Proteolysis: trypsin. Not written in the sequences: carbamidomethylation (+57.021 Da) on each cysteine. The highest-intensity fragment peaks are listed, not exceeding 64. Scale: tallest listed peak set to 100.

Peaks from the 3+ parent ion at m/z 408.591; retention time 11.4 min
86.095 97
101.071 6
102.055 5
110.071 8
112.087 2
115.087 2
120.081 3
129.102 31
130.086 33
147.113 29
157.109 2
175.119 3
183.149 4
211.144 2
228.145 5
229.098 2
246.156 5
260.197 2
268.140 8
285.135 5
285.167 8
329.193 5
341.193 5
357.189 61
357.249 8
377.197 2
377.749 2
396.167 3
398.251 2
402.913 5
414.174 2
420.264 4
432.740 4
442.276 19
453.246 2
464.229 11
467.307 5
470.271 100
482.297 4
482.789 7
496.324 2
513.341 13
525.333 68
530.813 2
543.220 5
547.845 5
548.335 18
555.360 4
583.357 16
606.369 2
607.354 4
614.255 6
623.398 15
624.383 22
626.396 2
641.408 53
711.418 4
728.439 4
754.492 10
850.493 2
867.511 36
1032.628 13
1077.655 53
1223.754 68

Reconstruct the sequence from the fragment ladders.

Precursor: m/z 408.591; charge: 3+; neutral mass: 1222.751 Da.

y ladder, starting at 19.018 for water plus a proton, read from the C-terminus:
y1 147.113: +128.095 = K
y2 260.197: +113.084 = L/I
y3 357.249: +97.052 = P
y5 641.408: +284.159 = a gap (could be Q + R, in either order)
y6 754.492: +113.084 = L/I
The last y ion falls 469.27 short of MH+, which corresponds to an unresolved gap

Reading from the N-terminal end, the b series starts at a proton (1.007):
b2 228.145: +227.138 = a gap (could be A + R, or L/I + N, or Q + V, in either order)
b3 357.189: +129.044 = E
b4 470.271: +113.082 = L/I
b5 583.357: +113.086 = L/I
b6 711.418: +128.061 = Q
b7 867.511: +156.093 = R
b9 1077.655: +210.144 = a gap (could be L/I + P, in either order)
Delta mass, final b ion to full peptide (MH+ minus water): 128.09 = K

Result: {227.138}ELLQRPLK, incomplete where a mass is shown. L stands for leucine or isoleucine, which have the same mass.

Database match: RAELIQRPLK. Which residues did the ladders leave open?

227.138 Da is RA, whose residues add up to 227.138.
Total: 1222.751 Da calculated, 1222.751 Da from the precursor.

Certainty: 99%
Ions assigned:
86.095 → immonium L/I
101.071 → immonium Q
102.055 → immonium E
112.087 → immonium R-NH3
129.102 → y1-H2O+
130.086 → y1-NH3+
147.113 → y1+
183.149 → int PL-CO
211.144 → int PL
228.145 → b2+
260.197 → y2+
285.167 → int QR
329.193 → a3+
357.189 → b3+
357.249 → y3+
377.749 → y6++
398.251 → int IQR
402.913 → precursor-NH3+++
442.276 → a4+
453.246 → b4-NH3+
470.271 → b4+
482.789 → b8++
496.324 → y4-NH3+
525.333 → y9-H2O++
530.813 → b9-NH3++
555.360 → a5+
583.357 → b5+
624.383 → y5-NH3+
641.408 → y5+
711.418 → b6+
754.492 → y6+
850.493 → b7-NH3+
867.511 → b7+
1077.655 → b9+
1223.754 → precursor+
Probably co-isolated: HFEEAM[+15.9949]SMAR (3+, m/z 408.84): y1+ 175.119, y2+ 246.156, b2+ 285.135, y3+ 377.197, b3+ 414.174, y4+ 464.229, b4+ 543.220, b5+ 614.255